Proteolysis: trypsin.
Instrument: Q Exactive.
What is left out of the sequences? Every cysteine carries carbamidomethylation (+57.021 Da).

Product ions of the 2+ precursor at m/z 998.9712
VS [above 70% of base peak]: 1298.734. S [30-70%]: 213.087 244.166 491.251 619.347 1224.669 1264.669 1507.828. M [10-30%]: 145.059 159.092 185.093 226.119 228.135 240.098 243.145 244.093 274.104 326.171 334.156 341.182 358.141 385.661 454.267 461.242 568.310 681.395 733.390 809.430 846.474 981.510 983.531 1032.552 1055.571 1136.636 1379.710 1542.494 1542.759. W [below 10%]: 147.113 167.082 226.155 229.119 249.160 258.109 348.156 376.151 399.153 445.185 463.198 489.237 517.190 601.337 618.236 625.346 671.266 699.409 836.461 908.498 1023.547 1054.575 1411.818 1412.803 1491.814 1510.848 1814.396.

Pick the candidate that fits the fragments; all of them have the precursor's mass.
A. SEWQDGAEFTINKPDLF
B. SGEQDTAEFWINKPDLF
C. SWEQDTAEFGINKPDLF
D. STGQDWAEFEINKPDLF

SGEQDTAEFWINKPDLF, choice B. b and y ions matched in the spectrum: 4 for A, 10 for B, 4 for C and 4 for D.

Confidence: confident
Interpreted peaks: 145.06 -> b2+, 159.09 -> imm(W), 274.10 -> b3+, 326.17 -> int(PDL), 341.18 -> int(KPD), 348.16 -> int(AEF), 445.19 -> int(EFW-H2O), 454.27 -> int(KPDL), 463.20 -> int(EFW), 491.25 -> y4+, 517.19 -> b5+, 601.34 -> y5-H2O+, 618.24 -> b6+, 619.35 -> y5+, 671.27 -> b7-H2O+, 733.39 -> y6+, 846.47 -> y7+, 1032.55 -> y8+, 1379.71 -> y11+